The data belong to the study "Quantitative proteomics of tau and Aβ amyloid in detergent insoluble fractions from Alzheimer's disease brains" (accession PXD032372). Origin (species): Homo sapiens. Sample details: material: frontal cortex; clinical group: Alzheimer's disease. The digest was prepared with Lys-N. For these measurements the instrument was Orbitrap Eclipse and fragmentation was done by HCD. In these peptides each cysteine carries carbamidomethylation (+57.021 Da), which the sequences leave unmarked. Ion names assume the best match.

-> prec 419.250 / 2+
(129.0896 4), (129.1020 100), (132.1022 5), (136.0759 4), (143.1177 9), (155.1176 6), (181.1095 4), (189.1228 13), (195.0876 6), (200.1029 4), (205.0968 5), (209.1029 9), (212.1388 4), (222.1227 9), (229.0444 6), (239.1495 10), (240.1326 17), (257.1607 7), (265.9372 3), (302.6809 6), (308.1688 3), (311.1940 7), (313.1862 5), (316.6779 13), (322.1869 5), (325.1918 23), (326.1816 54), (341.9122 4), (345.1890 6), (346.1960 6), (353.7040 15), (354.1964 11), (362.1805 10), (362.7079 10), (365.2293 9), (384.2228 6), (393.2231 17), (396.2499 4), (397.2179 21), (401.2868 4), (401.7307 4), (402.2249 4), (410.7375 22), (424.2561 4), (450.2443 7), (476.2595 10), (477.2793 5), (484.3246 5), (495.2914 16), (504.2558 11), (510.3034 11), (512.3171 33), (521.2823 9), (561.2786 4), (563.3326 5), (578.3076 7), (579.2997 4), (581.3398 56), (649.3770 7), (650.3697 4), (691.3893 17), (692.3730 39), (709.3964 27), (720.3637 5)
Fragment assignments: 132.1022 [y1]; 189.1228 [y2]; 326.1816 [y3]; 397.2179 [y4]; 510.3034 [y5]; 581.3398 [y6]; 709.3964 [y7]; 257.1607 [b2]; 512.3171 [b5]; 649.3770 [b6]; 325.1918 [b6++]; 353.7040 [b7++]; 308.1688 [y3-H2O]; 692.3730 [y7-NH3]; 239.1495 [b2-H2O]; 240.1326 [b2-NH3]; 424.2561 [b4-NH3]; 212.1388 [b4-H2O++]; 495.2914 [b5-NH3]; 316.6779 [b6-NH3++]; 345.1890 [b7-NH3++]; 484.3246 [a5]; 410.7375 [prec-NH3++]; 181.1095 [int. AH-CO]; 195.0876 [int. HG]; 200.1029 [int. QA]; 209.1029 [int. AH]; 313.1862 [int. QAL]; 322.1869 [int. LAH]; 384.2228 [int. QALA]; 393.2231 [int. ALAH]
Matches:
1) KQALAHGL 99%
Modified residues: none; Chemical formula: C37H64N12O10; Calculated mass: 836.4868 Da; Explained intensity: 60%